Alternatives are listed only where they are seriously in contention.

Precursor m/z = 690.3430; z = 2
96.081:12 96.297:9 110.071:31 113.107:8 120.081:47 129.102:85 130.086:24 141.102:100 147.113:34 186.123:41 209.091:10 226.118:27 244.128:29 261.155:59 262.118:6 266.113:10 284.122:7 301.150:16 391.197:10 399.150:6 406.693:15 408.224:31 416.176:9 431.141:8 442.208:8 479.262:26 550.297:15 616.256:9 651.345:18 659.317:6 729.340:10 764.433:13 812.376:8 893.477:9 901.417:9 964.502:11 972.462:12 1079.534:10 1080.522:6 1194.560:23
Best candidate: (+57.02)-KDDAELTAAFNK [0.85]; none of these [0.15]
Mods: carbamidomethylation on the N-terminus | Molecular formula: C59H94N16O22 | Error: -1.0 ppm | Backbone bonds with an ion: 11 of 11 | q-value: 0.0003 | Taxon: Escherichia coli | Precursor neutral mass: 1378.671 Da | Residues the ladder does not order: none
Ion assignments: 120.081 [imm. F], 129.102 [y1-H2O], 130.086 [y1-NH3], 147.113 [y1], 186.123 [b1], 244.128 [y2-NH3], 261.155 [y2], 262.118 [internal FN], 284.122 [b2-NH3], 301.150 [b2], 391.197 [y3-NH3], 399.150 [b3-NH3], 406.693 [b7-H2O²⁺], 408.224 [y3], 416.176 [b3], 431.141 [internal DDAE], 442.208 [b8-H2O²⁺], 479.262 [y4], 550.297 [y5], 616.256 [b5], 651.345 [y6], 729.340 [b6], 764.433 [y7], 812.376 [b7-H2O], 893.477 [y8], 901.417 [b8], 964.502 [y9], 972.462 [b9], 1079.534 [y10], 1194.560 [y11]

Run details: The sample comes from Escherichia coli. Proteins were subjected to digestion with trypsin. For these measurements the instrument was Q Exactive and fragmentation was done by HCD.